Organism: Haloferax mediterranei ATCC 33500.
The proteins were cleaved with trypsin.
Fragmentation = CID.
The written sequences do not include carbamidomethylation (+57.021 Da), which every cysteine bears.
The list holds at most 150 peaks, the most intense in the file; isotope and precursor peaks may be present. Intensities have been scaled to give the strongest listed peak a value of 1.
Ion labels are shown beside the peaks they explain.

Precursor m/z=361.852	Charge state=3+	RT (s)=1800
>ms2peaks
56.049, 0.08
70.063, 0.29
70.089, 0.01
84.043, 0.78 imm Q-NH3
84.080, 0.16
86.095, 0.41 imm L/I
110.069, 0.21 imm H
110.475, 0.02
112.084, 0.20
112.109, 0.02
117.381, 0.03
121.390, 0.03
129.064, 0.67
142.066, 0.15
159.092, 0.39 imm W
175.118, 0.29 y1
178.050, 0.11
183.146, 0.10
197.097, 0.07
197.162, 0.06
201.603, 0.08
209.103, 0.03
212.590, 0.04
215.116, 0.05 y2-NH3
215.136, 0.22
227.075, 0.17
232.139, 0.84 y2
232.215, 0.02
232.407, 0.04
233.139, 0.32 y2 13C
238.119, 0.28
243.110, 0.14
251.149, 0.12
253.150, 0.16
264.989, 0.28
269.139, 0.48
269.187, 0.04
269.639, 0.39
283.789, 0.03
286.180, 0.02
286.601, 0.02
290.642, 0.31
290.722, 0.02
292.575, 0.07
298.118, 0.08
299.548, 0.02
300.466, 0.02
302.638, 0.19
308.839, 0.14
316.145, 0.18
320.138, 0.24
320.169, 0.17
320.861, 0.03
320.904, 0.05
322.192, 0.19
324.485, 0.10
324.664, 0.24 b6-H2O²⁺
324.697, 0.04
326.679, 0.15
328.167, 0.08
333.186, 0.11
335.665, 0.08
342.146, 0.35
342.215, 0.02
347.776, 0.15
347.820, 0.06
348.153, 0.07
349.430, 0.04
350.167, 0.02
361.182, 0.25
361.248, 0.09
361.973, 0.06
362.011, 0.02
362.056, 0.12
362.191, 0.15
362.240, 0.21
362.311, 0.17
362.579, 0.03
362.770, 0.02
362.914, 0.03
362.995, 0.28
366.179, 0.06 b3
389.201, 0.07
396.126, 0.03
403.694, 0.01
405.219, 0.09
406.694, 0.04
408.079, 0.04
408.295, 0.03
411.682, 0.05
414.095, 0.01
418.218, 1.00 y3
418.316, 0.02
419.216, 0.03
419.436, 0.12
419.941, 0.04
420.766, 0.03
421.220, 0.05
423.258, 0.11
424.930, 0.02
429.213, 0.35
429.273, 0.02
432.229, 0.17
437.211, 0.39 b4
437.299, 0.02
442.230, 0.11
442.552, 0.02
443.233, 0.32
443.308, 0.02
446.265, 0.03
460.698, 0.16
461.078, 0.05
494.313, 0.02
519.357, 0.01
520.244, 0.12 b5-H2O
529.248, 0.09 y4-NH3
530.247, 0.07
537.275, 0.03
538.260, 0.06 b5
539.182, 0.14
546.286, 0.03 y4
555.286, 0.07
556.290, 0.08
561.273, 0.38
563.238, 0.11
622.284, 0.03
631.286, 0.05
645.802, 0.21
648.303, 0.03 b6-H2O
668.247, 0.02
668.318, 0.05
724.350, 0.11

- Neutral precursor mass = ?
  It comes to 1082.534 Da, via (m/z − 1.00728) × 3.

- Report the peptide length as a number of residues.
  A total of 9 residues.

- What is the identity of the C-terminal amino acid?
  Arginine (R).

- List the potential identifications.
  1) DLHATQWGR (90%)

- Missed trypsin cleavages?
  Missed cleavages: none.